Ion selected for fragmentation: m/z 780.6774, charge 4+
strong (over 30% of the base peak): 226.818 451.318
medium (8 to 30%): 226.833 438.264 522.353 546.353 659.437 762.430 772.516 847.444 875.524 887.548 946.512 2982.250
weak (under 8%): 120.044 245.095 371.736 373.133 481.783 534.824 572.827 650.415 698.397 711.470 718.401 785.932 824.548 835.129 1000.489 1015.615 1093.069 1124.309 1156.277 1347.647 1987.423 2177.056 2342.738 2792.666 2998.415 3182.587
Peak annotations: internal DQE at 373.133, y5++ at 438.264, y1+ at 451.318, y6++ at 481.783, y2+ at 522.353, b2+ at 546.353, y3+ at 650.415, b3+ at 659.437, b4+ at 772.516, y5+ at 875.524, b5+ at 887.548, b6+ at 1015.615
Sequence: [TMTpro]-QLLLDQEQINADEVIMSPQQAK[TMTpro]
Reliability: highly likely, 90%
Mods: a TMTpro tag on the N-terminus and a TMTpro tag on K22
Molecular formula: C123[13C]14H229N31[15N]4O44S
Monoisotopic mass: 3118.6829 Da
Error: -0.8 ppm
Explained intensity: 34%
Bond coverage: 10 of 21
Observed mass: 3118.680 Da
Likely co-fragmented peptide: [TMTpro]-ELGNEVPTEPM[Oxidation]IFLK[TMTpro] (3+, m/z 781.10): y3+ at 711.470, b4+ at 718.401, y4+ at 824.548, b5+ at 847.444, b6+ at 946.512

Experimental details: Proteins were cut into peptides with trypsin. The instrument in this experiment was Orbitrap Fusion Lumos.